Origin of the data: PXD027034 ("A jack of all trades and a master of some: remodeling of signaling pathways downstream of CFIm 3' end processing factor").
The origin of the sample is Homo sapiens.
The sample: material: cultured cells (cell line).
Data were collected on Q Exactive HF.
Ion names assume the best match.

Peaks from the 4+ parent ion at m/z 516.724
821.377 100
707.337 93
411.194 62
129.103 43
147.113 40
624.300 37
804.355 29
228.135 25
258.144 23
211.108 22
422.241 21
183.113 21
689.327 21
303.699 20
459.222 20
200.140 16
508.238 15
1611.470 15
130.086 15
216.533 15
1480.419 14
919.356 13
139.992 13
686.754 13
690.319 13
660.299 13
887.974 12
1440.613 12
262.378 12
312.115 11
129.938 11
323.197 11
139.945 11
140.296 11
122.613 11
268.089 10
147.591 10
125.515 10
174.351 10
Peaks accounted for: -
Peptide matches: no confident match
Neutral mass: 2062.867 Da